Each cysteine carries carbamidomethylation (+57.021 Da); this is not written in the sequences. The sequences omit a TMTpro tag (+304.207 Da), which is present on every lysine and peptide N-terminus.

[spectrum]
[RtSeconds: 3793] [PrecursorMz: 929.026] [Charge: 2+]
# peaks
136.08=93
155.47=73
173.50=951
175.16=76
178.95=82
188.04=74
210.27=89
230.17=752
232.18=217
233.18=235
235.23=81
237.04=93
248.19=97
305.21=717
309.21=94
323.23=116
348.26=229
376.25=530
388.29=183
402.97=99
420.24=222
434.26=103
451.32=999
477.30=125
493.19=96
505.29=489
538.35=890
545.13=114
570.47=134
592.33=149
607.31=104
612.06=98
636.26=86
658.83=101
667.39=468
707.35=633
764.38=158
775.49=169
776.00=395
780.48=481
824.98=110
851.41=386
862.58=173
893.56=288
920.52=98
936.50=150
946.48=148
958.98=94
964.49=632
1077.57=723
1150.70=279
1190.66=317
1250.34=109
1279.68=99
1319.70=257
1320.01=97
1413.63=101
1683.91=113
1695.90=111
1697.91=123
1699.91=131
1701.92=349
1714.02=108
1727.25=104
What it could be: {"AESDGSLLLESK": 0.99}
Molecular formula: C68[13C]14H139N15[15N]4O28
Calculated monoisotopic mass: 1856.0388 Da
Matched intensity: 57%
Cleavages seen: 11 of 11
Observed mass: 1856.037 Da
Marked peaks: intact tag at 305.21, a1 at 348.26, b1 at 376.25, y1 at 451.32, a2 at 477.30, b2 at 505.29, y2 at 538.35, b3 at 592.33, y3 at 667.39, b4 at 707.35, b5 at 764.38, y4 at 780.48, b6 at 851.41, y5 at 893.56, parent-NH3++ at 920.52, a7 at 936.50, b7-H2O at 946.48, b7 at 964.49, b8 at 1077.57, y8 at 1150.70, b9 at 1190.66, b10 at 1319.70

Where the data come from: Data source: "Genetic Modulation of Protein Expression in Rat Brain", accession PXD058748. The sample originates from Rattus norvegicus. Experimental condition: material: whole brain. For digestion, trypsin was used. Mass spectrometer: Orbitrap Fusion. Fragmentation method: HCD.